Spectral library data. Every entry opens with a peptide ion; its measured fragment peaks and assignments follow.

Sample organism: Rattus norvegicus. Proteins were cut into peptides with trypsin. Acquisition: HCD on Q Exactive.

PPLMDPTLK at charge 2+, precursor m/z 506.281
458.297 ; intensité 100 y4
554.264 ; intensité 84 b5
147.113 ; intensité 65 y1
914.502 ; intensité 52 y8
183.149 ; intensité 52 internal-PL-CO
173.128 ; intensité 51
300.802 ; intensité 49
175.119 ; intensité 48
157.134 ; intensité 47
260.197 ; intensité 38 y2
211.145 ; intensité 31 internal-PL
501.247 ; intensité 27
758.366 ; intensité 25
457.211 ; intensité 24 internal-PLMD
261.123 ; intensité 22
440.285 ; intensité 21 y4-H2O
817.447 ; intensité 21 y7
244.166 ; intensité 20
704.364 ; intensité 19 y6
338.183 ; intensité 18
573.322 ; intensité 17 y5
246.181 ; intensité 16
159.092 ; intensité 16
572.278 ; intensité 16
457.758 ; intensité 16 y8²⁺
187.071 ; intensité 15
752.364 ; intensité 15 b7
185.129 ; intensité 14
209.103 ; intensité 14
201.124 ; intensité 13
195.114 ; intensité 12 b2
233.130 ; intensité 12
187.144 ; intensité 12
422.166 ; intensité 12
167.119 ; intensité 12 a2
439.243 ; intensité 11 b4
660.294 ; intensité 11
563.274 ; intensité 11
732.382 ; intensité 11
191.119 ; intensité 11
672.303 ; intensité 11
312.821 ; intensité 11
502.714 ; intensité 10
206.271 ; intensité 10
Match confidence: near certain

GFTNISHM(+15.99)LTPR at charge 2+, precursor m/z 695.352
857.428 ; intensité 100 y7
793.431 ; intensité 89 y7-CH4SO
177.102 ; intensité 67 a2
272.171 ; intensité 51 y2
205.097 ; intensité 50 b2
216.098 ; intensité 42 internal-TN
663.353 ; intensité 34 parent-CH4SO²⁺
706.404 ; intensité 32
770.399 ; intensité 29 y6
633.338 ; intensité 26 y5
175.119 ; intensité 25 y1
569.339 ; intensité 25 y5-CH4SO
402.176 ; intensité 24 b4-H2O
373.219 ; intensité 23 y3
306.145 ; intensité 22 b3
842.417 ; intensité 22
1084.558 ; intensité 22 y9
911.543 ; intensité 21
486.304 ; intensité 21 y4
420.189 ; intensité 20 b4
1020.549 ; intensité 18
906.519 ; intensité 18 y8-CH4SO
593.305 ; intensité 17 y10²⁺
960.421 ; intensité 17
970.511 ; intensité 17 y8
255.146 ; intensité 16 y2-NH3
488.250 ; intensité 16
147.113 ; intensité 15
516.246 ; intensité 15 b5-NH3
910.528 ; intensité 13
505.274 ; intensité 13 a5
259.075 ; intensité 13
288.135 ; intensité 12 b3-H2O
200.140 ; intensité 12 internal-NI-CO
533.269 ; intensité 12 b5
561.307 ; intensité 12 y10-CH4SO²⁺
686.841 ; intensité 12 parent-NH3²⁺
654.840 ; intensité 11
171.149 ; intensité 11
1121.601 ; intensité 11 y10-CH4SO
187.072 ; intensité 11
654.349 ; intensité 11
329.186 ; intensité 11
260.140 ; intensité 10
734.257 ; intensité 10
847.336 ; intensité 10
429.215 ; intensité 9 y7²⁺
375.172 ; intensité 9
1185.588 ; intensité 9 y10
228.135 ; intensité 8 internal-NI
1112.590 ; intensité 8
684.347 ; intensité 8
857.257 ; intensité 8
261.124 ; intensité 8
356.192 ; intensité 8 y3-NH3
989.476 ; intensité 8
673.373 ; intensité 8
159.077 ; intensité 7
357.156 ; intensité 7
314.170 ; intensité 7
412.180 ; intensité 7
678.329 ; intensité 7
378.140 ; intensité 7
655.331 ; intensité 7
425.260 ; intensité 7
201.123 ; intensité 7 internal-IS
484.322 ; intensité 7
677.342 ; intensité 7
212.562 ; intensité 7
487.263 ; intensité 7
859.424 ; intensité 7
813.396 ; intensité 7
840.397 ; intensité 6 y7-NH3
186.088 ; intensité 6
785.383 ; intensité 6
603.281 ; intensité 6 b6-NH3
1017.475 ; intensité 6 b9
403.167 ; intensité 6 b4-NH3
300.816 ; intensité 6
1054.511 ; intensité 6
803.403 ; intensité 6
173.129 ; intensité 6 internal-IS-CO
635.327 ; intensité 6
145.061 ; intensité 6
904.397 ; intensité 6 b8
828.382 ; intensité 6
300.784 ; intensité 6
1190.484 ; intensité 6
699.460 ; intensité 5
510.783 ; intensité 5
1037.505 ; intensité 5
159.113 ; intensité 5
848.354 ; intensité 5
1118.516 ; intensité 5 b10
729.366 ; intensité 5
258.145 ; intensité 5
1076.483 ; intensité 5
485.319 ; intensité 5
198.087 ; intensité 5 internal-TN-H2O
188.103 ; intensité 5 internal-TN-CO
Match confidence: near certain